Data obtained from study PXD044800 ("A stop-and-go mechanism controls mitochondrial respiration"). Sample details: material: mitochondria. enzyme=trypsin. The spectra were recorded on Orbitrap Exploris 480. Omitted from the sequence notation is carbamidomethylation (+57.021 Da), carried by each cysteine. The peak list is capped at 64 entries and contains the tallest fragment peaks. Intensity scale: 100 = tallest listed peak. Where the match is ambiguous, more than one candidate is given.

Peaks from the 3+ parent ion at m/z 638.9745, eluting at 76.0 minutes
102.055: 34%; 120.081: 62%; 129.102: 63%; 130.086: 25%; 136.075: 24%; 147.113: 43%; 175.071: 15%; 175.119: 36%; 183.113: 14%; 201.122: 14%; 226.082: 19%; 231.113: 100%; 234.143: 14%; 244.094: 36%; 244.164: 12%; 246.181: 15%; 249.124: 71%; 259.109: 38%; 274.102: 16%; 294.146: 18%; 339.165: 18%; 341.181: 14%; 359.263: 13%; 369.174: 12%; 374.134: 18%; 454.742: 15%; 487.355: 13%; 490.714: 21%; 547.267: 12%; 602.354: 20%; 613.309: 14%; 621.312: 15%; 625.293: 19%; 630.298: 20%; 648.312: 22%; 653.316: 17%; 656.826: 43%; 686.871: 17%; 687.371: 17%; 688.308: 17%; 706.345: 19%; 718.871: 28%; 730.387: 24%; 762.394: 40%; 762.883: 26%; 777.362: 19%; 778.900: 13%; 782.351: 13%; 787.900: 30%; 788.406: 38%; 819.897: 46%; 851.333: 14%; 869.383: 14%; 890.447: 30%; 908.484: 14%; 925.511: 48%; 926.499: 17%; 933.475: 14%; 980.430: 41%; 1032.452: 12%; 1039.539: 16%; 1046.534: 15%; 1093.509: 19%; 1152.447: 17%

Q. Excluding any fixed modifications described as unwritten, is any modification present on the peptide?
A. Yes, as follows: oxidation on M6.

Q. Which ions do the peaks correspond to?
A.
m/z 102.055: a1
m/z 120.081: imm F
m/z 129.102: y1-H2O
m/z 130.086: y1-NH3
m/z 147.113: y1
m/z 246.181: y2
m/z 249.124: a2
m/z 259.109: b2-H2O
m/z 359.263: y3
m/z 374.134: b3-H2O
m/z 487.355: y4
m/z 686.871: y12-CH4SO 2+
m/z 687.371: y12-CH4SO 2+ isotope
m/z 718.871: y12 2+
m/z 730.387: y13-CH4SO 2+
m/z 762.394: y13 2+
m/z 787.900: y14-CH4SO 2+
m/z 788.406: y14-CH4SO 2+ isotope
m/z 819.897: y14 2+
m/z 851.333: b7-H2O
m/z 933.475: y8

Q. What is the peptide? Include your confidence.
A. EFDSSM(+15.99)RLDDTDKLVK
P(correct): 0.99